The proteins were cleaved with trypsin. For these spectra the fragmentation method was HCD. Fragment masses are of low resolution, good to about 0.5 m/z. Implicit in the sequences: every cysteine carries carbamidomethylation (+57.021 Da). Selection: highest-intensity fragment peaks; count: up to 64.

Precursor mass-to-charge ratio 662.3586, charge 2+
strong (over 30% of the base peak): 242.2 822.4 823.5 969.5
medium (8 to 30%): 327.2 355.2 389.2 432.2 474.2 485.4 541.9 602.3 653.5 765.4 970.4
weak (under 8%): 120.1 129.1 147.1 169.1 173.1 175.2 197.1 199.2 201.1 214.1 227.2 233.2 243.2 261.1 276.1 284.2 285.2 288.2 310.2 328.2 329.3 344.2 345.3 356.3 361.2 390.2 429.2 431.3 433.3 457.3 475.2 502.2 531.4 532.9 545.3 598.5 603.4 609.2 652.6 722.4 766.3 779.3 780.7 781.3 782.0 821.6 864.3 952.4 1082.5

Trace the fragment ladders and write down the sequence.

Precursor at m/z 662.3586 and 2+, hence neutral mass 1322.703 Da.

The y ions, taken from the C-terminus, build up from water plus a proton (19.018):
y1 175.2: +156.2 = R
y2 288.2: +113.0 = L/I
y3 345.3: +57.1 = G
y4 432.2: +86.9 = S
y5 545.3: +113.1 = L/I
y6 602.3: +57.0 = G
y7 765.4: +163.1 = perhaps Y
y8 822.4: +57.0 = G
y9 969.5: +147.1 = F
Beyond the last y ion, up to the whole peptide (MH+): 354.2 = residues left unassigned

We read the b series from the N-terminus, starting from a proton (1.007):
b? 242.2: +241.2 = a mass that would fit K/Q + L/I
b? 355.2: +113.0 = L/I
b? 502.2: +147.0 = F
b? 722.4: +220.2 = a mass that would fit G + Y
b? 779.3: +56.9 = G

Combined: (241.2 Da)LFG(163.1 Da)GLSGLR. These steps give only the mass of each gap. Each L may be isoleucine.

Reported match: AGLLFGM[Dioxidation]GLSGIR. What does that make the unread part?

241.2 = AGL (calculated 241.143)
163.1 = M[Dioxidation] (calculated 163.030)
The whole peptide comes to 1322.702 Da, against 1322.703 measured.

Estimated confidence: 0.90
What each peak is:
175.2 → y(1)
288.2 → y(2)
345.3 → y(3)
432.2 → y(4)
545.3 → y(5)
602.3 → y(6)
765.4 → y(7)
822.4 → y(8)
969.5 → y(9)
485.4 → y(9)++
541.9 → y(10)++
598.5 → y(11)++
242.2 → b(3)
355.2 → b(4)
502.2 → b(5)
722.4 → b(7)
779.3 → b(8)
952.4 → y(9)-NH3
214.1 → a(3)
474.2 → a(5)
327.2 → a(4) or y(3)-H2O
653.5 → precursor-H2O++
120.1 → F immonium
356.3 → b(4) isotope
433.3 → y(4) isotope
603.4 → y(6) isotope
766.3 → y(7) isotope
823.5 → y(8) isotope
970.4 → y(9) isotope